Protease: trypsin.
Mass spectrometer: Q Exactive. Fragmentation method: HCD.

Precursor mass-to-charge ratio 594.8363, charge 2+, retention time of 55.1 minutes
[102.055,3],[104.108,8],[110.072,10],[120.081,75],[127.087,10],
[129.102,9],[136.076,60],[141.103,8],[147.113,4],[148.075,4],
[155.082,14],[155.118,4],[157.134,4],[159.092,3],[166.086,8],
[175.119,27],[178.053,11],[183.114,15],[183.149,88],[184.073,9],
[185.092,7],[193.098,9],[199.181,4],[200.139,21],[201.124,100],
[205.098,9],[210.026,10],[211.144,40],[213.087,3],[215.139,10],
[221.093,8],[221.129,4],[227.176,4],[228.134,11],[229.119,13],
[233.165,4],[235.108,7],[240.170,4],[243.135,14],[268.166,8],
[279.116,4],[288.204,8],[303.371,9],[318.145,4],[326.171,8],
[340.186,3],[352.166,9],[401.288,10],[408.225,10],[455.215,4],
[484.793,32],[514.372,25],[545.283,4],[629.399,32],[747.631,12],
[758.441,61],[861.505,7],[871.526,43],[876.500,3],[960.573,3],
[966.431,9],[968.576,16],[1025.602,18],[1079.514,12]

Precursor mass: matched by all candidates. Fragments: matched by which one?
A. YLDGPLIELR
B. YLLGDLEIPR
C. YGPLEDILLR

Choice C (YGPLEDILLR). Tally of matched b and y ions: 3 for A, 2 for B and 12 for C.

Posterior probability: 99%
Labelled peaks: y1 (175.119) | y2 (288.204) | y3 (401.288) | y4 (514.372) | y5 (629.399) | y6 (758.441) | y7 (871.526) | y8 (968.576) | y8²⁺ (484.793) | y9 (1025.602) | b2 (221.093) | b3 (318.145) | a2 (193.098) | GPL internal (268.166) | PLE internal (340.186) | PLED internal (455.215) | imm. E (102.055) | imm. Y (136.076)